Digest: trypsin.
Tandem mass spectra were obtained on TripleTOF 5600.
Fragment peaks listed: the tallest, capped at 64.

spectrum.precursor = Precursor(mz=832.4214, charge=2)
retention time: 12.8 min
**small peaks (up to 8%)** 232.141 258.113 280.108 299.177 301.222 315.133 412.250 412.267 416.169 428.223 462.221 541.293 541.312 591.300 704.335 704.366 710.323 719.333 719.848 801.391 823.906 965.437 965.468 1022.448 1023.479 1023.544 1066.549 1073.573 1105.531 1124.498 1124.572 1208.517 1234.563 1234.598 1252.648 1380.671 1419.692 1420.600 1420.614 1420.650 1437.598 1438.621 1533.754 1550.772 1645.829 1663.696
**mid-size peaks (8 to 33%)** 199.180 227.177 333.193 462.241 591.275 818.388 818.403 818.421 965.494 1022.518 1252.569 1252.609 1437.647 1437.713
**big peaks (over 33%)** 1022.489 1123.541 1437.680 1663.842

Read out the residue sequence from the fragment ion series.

The precursor ion at m/z 832.4214 carries charge 2+, so its neutral mass is 1662.828 Da.

y ladder (C-terminus first), start = water + proton (19.018):
y2 232.141: +213.123 = perhaps G + R, or N + V (order unknown)
y3 333.193: +101.052 = T
y5 591.275: +258.082 = tentatively E + E
y6 704.366: +113.091 = L/I
y7 818.403: +114.037 = N
y8 965.468: +147.065 = F
y9 1022.489: +57.021 = G
y10 1123.541: +101.052 = T
y11 1252.569: +129.028 = E
y13 1437.647: +185.078 = perhaps A + N, or G + Q (order unknown)
How far from the last y ion to MH+? 226.19 = unidentified residues

b series from the N-terminal end, starting value H+ (1.007):
b2 227.177: +226.170 = tentatively L/I + L/I
b4 412.250: +185.073 = perhaps A + N, or G + Q (order unknown)
b5 541.293: +129.043 = E
b ion 1073.573: +532.280 = unidentified residues

These singly charged ions give only part of the sequence: [gap 226.170][gap 185.073]ETGFNL[gap 258.082]T[gap 213.123]. I and L are not distinguished.

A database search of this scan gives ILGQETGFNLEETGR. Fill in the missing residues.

The gap of 226.170 is IL, calculated 226.168.
The gap of 185.073 is GQ, calculated 185.080.
The gap of 258.082 is EE, calculated 258.085.
The gap of 213.123 is GR, calculated 213.123.
Whole peptide: calculated 1662.821 Da, measured 1662.828.

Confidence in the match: 99%
Fragment matches:
- 199.180: a2
- 227.177: b2
- 232.141: y2
- 315.133: internal-GQE
- 333.193: y3
- 412.250: b4
- 541.293: b5
- 591.275: y5
- 704.366: y6
- 710.323: y13-18^2
- 719.333: y13^2
- 818.403: y7
- 823.906: precursor-17^2
- 965.468: y8
- 1022.489: y9
- 1073.573: b10
- 1105.531: y10-18
- 1123.541: y10
- 1234.563: y11-18
- 1252.569: y11
- 1420.650: y13-17
- 1437.647: y13
- 1550.772: y14